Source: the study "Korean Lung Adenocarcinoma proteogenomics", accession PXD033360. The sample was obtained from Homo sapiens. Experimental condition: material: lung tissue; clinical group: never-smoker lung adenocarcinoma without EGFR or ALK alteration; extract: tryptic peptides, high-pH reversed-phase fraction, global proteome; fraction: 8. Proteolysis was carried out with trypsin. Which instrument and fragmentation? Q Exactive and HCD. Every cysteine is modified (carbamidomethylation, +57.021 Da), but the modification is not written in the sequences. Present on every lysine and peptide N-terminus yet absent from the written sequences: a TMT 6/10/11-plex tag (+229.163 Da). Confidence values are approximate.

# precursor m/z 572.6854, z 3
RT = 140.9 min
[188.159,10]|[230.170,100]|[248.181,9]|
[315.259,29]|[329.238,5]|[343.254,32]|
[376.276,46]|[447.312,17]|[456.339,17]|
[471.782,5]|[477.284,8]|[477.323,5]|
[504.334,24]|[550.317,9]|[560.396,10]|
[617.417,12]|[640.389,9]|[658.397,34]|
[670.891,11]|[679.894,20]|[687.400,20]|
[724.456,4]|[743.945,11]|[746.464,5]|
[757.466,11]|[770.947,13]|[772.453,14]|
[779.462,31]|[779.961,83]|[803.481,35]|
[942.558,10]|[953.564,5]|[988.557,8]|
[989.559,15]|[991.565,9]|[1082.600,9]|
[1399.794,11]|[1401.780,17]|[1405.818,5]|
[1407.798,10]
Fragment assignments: whole tag at 230.170, a1 at 315.259, b1 at 343.254, y1 at 376.276, b2 at 456.339, y6-NH3++ at 471.782, b7-NH3++ at 477.284, y2 at 504.334, b8++ at 550.317, y3 at 617.417, b4-H2O at 640.389, b4 at 658.397, b10++ at 670.891, y10++ at 687.400, y4 at 746.464, b5 at 757.466, y5 at 803.481, y6-NH3 at 942.558, b7-NH3 at 953.564, b8-NH3 at 1082.600
Peptide matches: {"IIDSVRGELQK": "99%"}
Molecular formula: C70[13C]8H136N18[15N]2O22
Theoretical neutral mass: 1715.0347 Da
Mass error: -0.2 ppm
Intensity explained: 58%
Backbone bonds with an ion: 9 of 10
Order not shown by the fragments: D3-S4